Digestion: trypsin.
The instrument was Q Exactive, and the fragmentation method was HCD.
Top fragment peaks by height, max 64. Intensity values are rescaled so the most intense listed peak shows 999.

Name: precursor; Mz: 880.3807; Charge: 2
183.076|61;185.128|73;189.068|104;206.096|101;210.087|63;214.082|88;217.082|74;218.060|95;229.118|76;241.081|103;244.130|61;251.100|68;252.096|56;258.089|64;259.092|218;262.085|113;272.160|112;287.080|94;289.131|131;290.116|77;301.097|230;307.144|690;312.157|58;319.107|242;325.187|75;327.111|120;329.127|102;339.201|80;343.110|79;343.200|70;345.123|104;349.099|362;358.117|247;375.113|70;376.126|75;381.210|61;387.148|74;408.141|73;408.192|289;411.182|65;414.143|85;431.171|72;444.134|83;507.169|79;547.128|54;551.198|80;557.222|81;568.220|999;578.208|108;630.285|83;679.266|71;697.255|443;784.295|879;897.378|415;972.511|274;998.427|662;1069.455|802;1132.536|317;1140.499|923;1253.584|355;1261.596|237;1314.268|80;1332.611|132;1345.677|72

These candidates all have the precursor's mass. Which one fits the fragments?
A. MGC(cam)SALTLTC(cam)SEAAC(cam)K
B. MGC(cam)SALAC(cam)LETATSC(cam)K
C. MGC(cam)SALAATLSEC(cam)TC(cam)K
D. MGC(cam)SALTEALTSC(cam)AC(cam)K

Pick C, MGC(cam)SALAATLSEC(cam)TC(cam)K. Series b and y, matched ions: 6 for A, 7 for B, 12 for C and 6 for D.

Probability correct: 0.99
Fragment annotation: y(2) (307.144); y(3) (408.192); y(4) (568.220); y(6) (784.295); y(7) (897.378); y(8) (998.427); y(9) (1069.455); y(10) (1140.499); y(11) (1253.584); b(2) (189.068); b(3) (349.099); b(5) (507.169); y(2)-H2O (289.131); y(2)-NH3 (290.116); y(4)-NH3 (551.198); int(AL) (185.128); int(SE) (217.082); int(GC(cam)) (218.060); int(AAT) (244.130); int(C(cam)T) (262.085); int(SAL) (272.160); int(C(cam)SA-H2O) (301.097); int(C(cam)SA) (319.107); int(SALA) (343.200); int(GC(cam)SA) (376.126)